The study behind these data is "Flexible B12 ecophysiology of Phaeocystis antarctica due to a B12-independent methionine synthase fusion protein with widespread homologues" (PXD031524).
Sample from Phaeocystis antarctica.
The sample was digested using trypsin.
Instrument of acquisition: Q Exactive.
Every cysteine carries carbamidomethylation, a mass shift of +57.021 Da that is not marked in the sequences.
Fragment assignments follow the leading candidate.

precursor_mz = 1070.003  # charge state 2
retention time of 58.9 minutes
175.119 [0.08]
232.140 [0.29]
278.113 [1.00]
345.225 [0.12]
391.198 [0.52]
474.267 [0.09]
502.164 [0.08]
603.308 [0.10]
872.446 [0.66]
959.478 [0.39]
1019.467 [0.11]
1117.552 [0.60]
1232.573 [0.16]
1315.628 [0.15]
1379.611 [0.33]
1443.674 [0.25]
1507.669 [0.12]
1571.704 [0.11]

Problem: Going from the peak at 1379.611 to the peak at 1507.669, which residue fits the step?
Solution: The residue mass of glutamine (Q) is 128.059, which matches the gap of 128.058.

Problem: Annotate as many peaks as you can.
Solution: 278.11 [b2]; 872.45 [y8]; 1117.55 [y11]; 391.20 [b3]; 959.48 [y9]; 1379.61 [y13]; 232.14 [y2]; 1443.67 [y14-CH4SO]; 1232.57 [y12]; 345.23 [y3]; 1507.67 [y14]; 603.31 [y5]; 474.27 [y4]; 175.12 [y1]

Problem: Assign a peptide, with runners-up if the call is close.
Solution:
* YNILQQM[Oxidation]DGTSPTAEEIGR (prob. 0.99)

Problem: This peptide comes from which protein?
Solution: mitochondrial processing peptidase (PANT1444_LOCUS12372, A0A7S0ERV0), residues 378 to 396.

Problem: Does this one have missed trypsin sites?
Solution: Zero.